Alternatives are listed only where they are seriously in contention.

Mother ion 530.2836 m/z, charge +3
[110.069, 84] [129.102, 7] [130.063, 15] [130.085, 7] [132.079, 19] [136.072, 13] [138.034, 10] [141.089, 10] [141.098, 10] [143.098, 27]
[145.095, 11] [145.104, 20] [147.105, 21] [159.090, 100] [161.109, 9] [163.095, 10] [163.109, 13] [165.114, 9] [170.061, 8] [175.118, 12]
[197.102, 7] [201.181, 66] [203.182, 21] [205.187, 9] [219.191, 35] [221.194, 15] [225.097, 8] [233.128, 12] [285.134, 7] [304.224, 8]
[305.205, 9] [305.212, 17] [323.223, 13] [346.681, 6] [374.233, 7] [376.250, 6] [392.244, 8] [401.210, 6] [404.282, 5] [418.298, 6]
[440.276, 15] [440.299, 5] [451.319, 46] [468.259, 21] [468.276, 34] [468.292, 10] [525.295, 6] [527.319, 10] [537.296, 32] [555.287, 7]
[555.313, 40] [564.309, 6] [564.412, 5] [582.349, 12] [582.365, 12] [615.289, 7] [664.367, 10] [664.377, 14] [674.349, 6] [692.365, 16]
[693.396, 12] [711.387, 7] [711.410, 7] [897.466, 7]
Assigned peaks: y1 451.319, y2 582.365, y3 711.410, y4 897.466, b1 468.276, b2 555.313, b3 692.365, b3^2 346.681, y3-18 693.396, b2-18 537.296, b3-18 674.349, a1 440.276, a2 527.319, a3 664.377, int SH-28 197.102, int SH 225.097, imm H 110.069, imm W 159.090, cleaved tag 305.212
Likeliest peptide: [+304.2054]-YSHWEMK[+304.2054] (very strong)
Modifications: an iTRAQ 8-plex tag on the N-terminus and an iTRAQ 8-plex tag on K7
Formula: C59[13C]14H109N17[15N]2O18S
Mass error: -2.5 ppm
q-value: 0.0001
Measured neutral mass: 1587.829 Da
Residues the ladder does not order: none

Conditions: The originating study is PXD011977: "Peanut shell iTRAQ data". Material from Arachis hypogaea was analysed. Recorded for this sample: run type: fraction series; material: shell; extract: high-pH reversed-phase peptide fraction; itraq channels: mixed treatment conditions. Digestion protease: trypsin. The mass spectrometer used for acquisition was TripleTOF 5600.